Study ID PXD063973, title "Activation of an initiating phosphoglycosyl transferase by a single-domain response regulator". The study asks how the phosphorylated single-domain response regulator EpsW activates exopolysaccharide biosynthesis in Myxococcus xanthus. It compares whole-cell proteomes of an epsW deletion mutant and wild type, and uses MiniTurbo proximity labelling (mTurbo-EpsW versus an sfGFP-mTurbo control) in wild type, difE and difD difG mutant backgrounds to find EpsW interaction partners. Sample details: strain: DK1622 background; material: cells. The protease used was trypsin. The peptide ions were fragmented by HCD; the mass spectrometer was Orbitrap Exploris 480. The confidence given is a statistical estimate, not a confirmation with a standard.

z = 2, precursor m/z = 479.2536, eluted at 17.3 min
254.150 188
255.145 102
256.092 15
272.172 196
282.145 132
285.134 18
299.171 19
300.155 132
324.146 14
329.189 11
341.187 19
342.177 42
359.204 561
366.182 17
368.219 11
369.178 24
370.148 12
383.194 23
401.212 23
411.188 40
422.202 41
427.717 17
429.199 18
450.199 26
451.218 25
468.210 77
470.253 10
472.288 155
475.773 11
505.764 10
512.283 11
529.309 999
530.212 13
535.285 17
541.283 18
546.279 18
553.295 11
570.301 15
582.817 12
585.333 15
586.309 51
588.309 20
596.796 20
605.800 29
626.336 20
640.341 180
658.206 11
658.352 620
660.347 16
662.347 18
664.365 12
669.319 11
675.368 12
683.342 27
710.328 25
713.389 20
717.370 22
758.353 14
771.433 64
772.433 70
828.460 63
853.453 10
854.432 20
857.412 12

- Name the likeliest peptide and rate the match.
  - EGLEGISPR, probability 99%

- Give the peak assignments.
  y2: 272.17
y3: 359.20
y4: 472.29
y5: 529.31
y6: 658.35
y7: 771.43
y8: 828.46
b3: 300.16
b4: 429.20
y2-NH3: 255.15
y3-NH3: 342.18
y5-NH3: 512.28
y6-H2O: 640.34
b3-H2O: 282.15
b4-H2O: 411.19
b5-H2O: 468.21
parent-H2O(2+): 470.25

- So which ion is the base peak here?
  m/z 529.309 is labelled y5, which refers to the last 5 residues (GISPR), charge 1+.

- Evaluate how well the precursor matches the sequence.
  With a calculated m/z of 479.2536, the error comes to -0.1 ppm.